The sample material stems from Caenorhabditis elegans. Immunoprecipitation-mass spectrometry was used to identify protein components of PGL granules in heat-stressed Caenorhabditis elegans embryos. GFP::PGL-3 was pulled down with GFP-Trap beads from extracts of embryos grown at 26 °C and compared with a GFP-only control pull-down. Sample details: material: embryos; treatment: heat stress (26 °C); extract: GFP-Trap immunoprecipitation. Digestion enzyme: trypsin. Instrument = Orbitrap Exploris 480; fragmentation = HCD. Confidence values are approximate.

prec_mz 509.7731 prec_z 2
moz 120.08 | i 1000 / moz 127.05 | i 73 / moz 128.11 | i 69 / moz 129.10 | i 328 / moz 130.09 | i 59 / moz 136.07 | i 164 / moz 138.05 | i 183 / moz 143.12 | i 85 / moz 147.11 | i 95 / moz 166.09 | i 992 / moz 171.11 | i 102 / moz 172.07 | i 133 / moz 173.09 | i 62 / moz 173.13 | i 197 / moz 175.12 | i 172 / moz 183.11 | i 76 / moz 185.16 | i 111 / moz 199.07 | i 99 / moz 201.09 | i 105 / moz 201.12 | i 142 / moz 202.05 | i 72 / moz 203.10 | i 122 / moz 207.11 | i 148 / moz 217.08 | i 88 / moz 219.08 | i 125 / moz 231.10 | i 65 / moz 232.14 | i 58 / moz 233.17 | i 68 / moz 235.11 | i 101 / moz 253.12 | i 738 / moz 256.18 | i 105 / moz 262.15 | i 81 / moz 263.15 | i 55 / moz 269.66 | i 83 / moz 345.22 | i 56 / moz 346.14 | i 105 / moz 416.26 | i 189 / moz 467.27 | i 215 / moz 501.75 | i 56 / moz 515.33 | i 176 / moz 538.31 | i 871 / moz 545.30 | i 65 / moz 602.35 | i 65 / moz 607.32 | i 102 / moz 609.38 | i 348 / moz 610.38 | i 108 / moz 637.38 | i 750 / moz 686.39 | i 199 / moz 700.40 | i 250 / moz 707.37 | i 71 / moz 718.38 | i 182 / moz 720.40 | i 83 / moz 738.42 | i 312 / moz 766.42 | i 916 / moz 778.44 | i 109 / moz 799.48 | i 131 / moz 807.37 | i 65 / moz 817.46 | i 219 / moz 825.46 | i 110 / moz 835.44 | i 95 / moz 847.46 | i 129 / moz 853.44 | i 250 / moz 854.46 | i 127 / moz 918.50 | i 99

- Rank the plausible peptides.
  RVPNAVESF (0.90)

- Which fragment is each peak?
  imm(F) = 120.08, int. AV-28 = 143.12, y1 = 166.09, int. AV = 171.11, y2-18 = 235.11, y2 = 253.12, b2 = 256.18, b5^2 = 269.66, b4 = 467.27, b5 = 538.31, a6 = 609.38, b6 = 637.38, a7 = 738.42, b7 = 766.42, a8 = 825.46, b8-18 = 835.44, b8 = 853.44

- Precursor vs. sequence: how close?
  Compared with the calculated m/z (509.7694), the error amounts to +7.2 ppm.

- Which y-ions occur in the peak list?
  y1 and y2.

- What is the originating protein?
  Uncharacterized protein (CELE_F14H3.4, O45366), residues 224 to 232.